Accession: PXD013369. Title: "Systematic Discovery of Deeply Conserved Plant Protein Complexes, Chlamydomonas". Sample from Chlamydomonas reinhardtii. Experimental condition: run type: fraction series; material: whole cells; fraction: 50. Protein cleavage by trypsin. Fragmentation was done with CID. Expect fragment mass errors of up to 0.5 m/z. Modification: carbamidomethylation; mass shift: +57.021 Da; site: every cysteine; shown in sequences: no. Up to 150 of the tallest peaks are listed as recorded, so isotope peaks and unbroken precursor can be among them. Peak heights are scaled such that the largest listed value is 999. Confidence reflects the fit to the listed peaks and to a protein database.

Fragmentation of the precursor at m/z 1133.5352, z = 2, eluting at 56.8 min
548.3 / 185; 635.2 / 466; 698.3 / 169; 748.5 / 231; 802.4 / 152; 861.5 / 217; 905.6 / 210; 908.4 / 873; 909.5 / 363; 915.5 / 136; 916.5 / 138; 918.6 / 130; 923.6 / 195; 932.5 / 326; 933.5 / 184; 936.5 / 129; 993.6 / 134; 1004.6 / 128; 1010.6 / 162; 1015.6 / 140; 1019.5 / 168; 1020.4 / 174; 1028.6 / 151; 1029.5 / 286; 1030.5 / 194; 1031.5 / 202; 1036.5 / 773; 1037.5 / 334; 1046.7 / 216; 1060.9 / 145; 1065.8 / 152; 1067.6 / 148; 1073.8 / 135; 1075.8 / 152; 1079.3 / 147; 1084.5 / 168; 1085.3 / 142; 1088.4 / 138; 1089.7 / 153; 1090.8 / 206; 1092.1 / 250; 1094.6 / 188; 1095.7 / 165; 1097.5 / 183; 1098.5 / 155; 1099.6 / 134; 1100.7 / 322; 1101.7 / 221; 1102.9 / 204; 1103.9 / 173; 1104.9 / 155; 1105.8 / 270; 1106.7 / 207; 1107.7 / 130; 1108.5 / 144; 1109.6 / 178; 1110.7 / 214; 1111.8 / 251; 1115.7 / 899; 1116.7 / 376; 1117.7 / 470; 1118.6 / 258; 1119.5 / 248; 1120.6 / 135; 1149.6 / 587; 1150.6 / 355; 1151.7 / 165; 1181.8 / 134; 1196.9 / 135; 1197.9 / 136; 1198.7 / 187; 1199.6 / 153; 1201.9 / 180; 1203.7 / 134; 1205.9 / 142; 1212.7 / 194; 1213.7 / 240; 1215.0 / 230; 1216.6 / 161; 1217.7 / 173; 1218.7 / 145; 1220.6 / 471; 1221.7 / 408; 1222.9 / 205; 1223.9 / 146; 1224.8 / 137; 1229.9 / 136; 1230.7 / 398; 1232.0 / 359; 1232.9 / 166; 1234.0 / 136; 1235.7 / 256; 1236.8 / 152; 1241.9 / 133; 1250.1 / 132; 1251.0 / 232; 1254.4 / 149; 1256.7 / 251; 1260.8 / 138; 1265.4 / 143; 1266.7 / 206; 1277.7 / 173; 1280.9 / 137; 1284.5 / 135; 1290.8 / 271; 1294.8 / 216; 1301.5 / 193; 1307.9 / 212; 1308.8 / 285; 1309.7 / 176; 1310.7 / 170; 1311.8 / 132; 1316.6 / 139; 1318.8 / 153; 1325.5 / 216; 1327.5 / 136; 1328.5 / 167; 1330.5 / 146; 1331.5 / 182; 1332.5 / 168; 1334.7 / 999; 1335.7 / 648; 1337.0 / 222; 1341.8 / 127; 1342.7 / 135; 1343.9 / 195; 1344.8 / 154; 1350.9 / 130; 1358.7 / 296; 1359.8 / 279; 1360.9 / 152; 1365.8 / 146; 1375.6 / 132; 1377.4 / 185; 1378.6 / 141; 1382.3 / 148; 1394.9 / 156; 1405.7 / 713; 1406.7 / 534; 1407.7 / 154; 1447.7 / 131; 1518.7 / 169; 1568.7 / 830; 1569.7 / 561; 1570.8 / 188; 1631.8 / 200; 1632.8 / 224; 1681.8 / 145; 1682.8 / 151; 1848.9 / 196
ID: VQVEEIYANALQCLSEEDR [0.99]
Modifications: only the fixed ones | Elemental formula: C95H152N26O36S | Calculated mass: 2265.0583 Da | Precursor mass error: -1.1 ppm | Explained intensity: 41% | Bond coverage: 11 of 18 | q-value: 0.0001 | Protein match: Uncharacterized protein (CHLRE_06g289950v5, A0A2K3DQ74) | Residues the ladder does not order: V1-E5, E16-R19
Peak identities: 548.3 = y4, 635.2 = y5, 698.3 = b6, 748.5 = y6, 861.5 = b7, 908.4 = y7, 909.5 = y7+i, 915.5 = b8-17, 932.5 = b8, 933.5 = b8+i, 1028.6 = b9-18, 1029.5 = b9-17, 1030.5 = b9-17+i, 1036.5 = y8, 1037.5 = y8+i, 1117.7 = b10, 1118.6 = b10+i, 1149.6 = y9, 1150.6 = y9+i, 1212.7 = b11-18, 1213.7 = b11-17, 1220.6 = y10, 1221.7 = y10+i, 1230.7 = b11, 1316.6 = y11-18, 1334.7 = y11, 1335.7 = y11+i, 1358.7 = b12, 1359.8 = b12+i, 1405.7 = y12, 1406.7 = y12+i, 1518.7 = b13, 1568.7 = y13, 1569.7 = y13+i, 1631.8 = b14, 1632.8 = b14+i, 1681.8 = y14, 1682.8 = y14+i